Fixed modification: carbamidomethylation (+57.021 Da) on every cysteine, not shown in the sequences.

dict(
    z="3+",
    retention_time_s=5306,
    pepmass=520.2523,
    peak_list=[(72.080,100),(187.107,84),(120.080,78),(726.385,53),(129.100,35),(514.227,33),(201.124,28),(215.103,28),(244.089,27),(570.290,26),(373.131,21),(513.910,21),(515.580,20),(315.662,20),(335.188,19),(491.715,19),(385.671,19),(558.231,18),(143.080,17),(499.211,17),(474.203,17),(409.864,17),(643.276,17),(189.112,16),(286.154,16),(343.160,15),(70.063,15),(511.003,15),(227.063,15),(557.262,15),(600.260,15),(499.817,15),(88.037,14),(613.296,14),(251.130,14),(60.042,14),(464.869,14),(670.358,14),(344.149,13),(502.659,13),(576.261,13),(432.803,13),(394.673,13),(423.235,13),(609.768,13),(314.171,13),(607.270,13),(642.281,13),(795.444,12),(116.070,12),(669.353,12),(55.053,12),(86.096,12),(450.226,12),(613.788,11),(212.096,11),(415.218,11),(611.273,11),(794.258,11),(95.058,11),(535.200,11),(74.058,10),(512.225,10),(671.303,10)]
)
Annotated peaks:
72.080 Imm-V
120.080 Imm-F
187.107 a2
215.103 b2
314.171 b3
335.188 y5(2+)
558.231 b5
570.290 y4
669.353 y5
726.385 y6
Sequence: DVVEDQFGVFFEK
Conf.: 98%
Mods: none; Chemical formula: C73H103N15O23; Calculated monoisotopic mass: 1557.7351 Da; Explained intensity: 34%; Cleavages seen: 6 of 12; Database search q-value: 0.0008; Measured neutral mass: 1557.735 Da; Order taken from the database: D1-V2, E4-D5, Q6-F7, F10-K13

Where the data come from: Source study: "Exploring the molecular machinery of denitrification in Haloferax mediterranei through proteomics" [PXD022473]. The biological source of the sample is Haloferax mediterranei ATCC 33500. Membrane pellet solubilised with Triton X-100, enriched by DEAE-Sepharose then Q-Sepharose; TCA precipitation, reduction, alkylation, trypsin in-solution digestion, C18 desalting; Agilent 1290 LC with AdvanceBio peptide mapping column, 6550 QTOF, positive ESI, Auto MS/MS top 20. Digest: trypsin. Fragmentation was carried out by CID.